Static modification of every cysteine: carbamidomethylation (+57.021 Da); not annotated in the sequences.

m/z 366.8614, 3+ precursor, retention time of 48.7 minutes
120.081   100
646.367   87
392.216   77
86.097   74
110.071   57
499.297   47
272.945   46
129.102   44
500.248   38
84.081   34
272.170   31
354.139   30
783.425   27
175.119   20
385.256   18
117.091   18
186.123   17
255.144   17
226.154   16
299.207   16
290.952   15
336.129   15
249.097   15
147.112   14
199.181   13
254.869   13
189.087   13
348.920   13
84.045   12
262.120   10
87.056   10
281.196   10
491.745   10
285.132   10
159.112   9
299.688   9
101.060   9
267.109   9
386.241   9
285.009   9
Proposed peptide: VSEHFNLPR
Reliability: confident, 99%
Other possibilities: none in contention
Molecular formula: C49H75N15O14; Calculated mass: 1097.5618 Da; Mass error: +0.5 ppm; Intensity explained: 66%; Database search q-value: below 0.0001; Taxon: Bacillus atrophaeus; Neutral mass: 1097.562 Da; Order taken from the database: V1-E3
Ions assigned:
- 120.081: immonium F
- 646.367: y5
- 392.216: y6^2
- 86.097: immonium L/I
- 110.071: immonium H
- 499.297: y4
- 272.170: y2
- 354.139: internal-SEH
- 783.425: y6
- 175.119: y1
- 385.256: y3
- 255.144: y2-NH3
- 336.129: internal-SEH-H2O
- 249.097: internal-EH-H2O
- 84.045: immonium E-H2O
- 262.120: internal-FN
- 87.056: immonium N
- 491.745: y8-NH3^2
- 285.132: internal-HF
- 159.112: a2
- 267.109: internal-EH

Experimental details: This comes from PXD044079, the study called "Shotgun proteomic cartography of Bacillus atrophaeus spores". The sample under study is from Bacillus atrophaeus ATCC 9372. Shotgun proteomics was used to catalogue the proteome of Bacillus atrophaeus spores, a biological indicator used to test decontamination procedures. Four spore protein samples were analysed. Sample conditions: strain: ATCC 9372; material: spores; extract: SDS-PAGE single band, trypsin digest. Peptides were produced with trypsin as the protease. Measurements were performed with Q Exactive HF as the instrument.